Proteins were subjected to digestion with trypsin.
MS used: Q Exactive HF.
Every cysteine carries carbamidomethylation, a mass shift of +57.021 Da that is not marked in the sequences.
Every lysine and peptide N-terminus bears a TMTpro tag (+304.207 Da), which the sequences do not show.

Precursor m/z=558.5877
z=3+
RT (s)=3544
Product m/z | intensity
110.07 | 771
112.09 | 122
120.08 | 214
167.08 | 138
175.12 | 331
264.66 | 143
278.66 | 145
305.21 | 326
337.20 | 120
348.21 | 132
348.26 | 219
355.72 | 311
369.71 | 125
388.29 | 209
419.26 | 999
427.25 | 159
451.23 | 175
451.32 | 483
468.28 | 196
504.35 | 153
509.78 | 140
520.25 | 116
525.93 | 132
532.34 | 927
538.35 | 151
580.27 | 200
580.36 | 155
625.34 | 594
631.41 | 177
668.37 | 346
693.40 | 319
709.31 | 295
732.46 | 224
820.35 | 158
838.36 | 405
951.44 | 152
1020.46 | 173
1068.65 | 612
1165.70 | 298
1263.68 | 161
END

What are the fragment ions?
[(175.12, "y1"), (451.23, "y3"), (580.27, "y4"), (709.31, "y5"), (838.36, "y6"), (951.44, "y7"), (419.26, "b1"), (278.66, "b2++"), (820.35, "y6-H2O"), (1020.46, "y8-H3PO4"), (625.34, "b3-H3PO4"), (369.71, "b4-H3PO4++"), (525.93, "precursor-H3PO4+++"), (110.07, "H immonium"), (112.09, "R-NH3 immonium"), (120.08, "F immonium"), (305.21, "tag ion")]

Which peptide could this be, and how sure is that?
NHS(ph)LEEEFER
How sure: confident

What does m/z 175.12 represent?
The peak at m/z 175.12 is the ion y1, which here means the last residue (R), charge 1+.

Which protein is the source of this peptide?
PEX5-related protein (Pex5l, Q925N3), residues 235 to 244 (not unique: other genes encoding it, 1).

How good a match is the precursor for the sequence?
Referenced to the computed m/z of 558.5879, the error is -0.4 ppm.